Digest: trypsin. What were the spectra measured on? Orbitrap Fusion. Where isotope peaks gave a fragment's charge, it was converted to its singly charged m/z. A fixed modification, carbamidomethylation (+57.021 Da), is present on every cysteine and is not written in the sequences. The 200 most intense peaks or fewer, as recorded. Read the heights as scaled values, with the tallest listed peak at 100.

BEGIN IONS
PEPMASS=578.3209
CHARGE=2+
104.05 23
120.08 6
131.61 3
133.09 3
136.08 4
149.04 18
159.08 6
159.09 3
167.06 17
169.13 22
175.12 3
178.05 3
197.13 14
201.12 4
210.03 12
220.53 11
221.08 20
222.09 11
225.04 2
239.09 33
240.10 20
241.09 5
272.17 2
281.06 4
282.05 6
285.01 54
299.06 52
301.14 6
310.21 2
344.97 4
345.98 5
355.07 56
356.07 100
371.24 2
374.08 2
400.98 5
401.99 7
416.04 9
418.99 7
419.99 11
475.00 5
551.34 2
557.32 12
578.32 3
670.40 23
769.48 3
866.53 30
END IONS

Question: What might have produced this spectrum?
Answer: TGMPVLWVPR
ID confidence: confident, 99%
Alternative assignments: -

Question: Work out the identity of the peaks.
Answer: 175.12 y1; 272.17 y2; 371.24 y3; 557.32 y4; 670.40 y5; 769.48 y6; 866.53 y7; 159.08 b2; 578.32 p++; 104.05 immonium M; 159.09 immonium W

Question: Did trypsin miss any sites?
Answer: None.

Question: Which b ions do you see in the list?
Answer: b2.